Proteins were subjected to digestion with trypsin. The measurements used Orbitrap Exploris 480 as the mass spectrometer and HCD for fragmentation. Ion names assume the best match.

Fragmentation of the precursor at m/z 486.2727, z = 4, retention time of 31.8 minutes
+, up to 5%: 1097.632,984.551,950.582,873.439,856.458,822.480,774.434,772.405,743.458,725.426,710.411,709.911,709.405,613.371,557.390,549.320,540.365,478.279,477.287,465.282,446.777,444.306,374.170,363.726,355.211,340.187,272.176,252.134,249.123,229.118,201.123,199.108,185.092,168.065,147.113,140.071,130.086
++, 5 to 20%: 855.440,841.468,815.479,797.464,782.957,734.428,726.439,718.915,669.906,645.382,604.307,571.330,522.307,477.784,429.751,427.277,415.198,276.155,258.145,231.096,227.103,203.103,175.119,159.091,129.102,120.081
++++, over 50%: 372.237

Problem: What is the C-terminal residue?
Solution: The residue is lysine (K).

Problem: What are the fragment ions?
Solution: y1 147.113 | y2 276.155 | y8 984.551 | y9 1097.632 | y9 2+ 549.320 | y10 2+ 613.371 | y11 2+ 669.906 | y12 2+ 734.428 | y13 2+ 782.957 | y13 3+ 522.307 | y14 3+ 571.330 | b2 231.096 | y1-H2O 129.102 | y1-NH3 130.086 | y2-H2O 258.145 | y12-H2O 2+ 725.426 | y13-NH3 2+ 774.434 | b12-H2O 2+ 718.915 | a2 203.103 | internal-PEL 340.187 | internal-EFP 374.170 | immonium F 120.081

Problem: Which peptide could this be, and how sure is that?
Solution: TEFPELKIQLRVPDEK [secure]

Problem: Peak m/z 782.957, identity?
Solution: Ion: y13 2+. m/z: 782.957. Corresponds to the last 13 residues (PELKIQLRVPDEK), charge 2+.

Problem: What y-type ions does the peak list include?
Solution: y1, y2, y8, y9, y10, y11, y12, y13 and y14.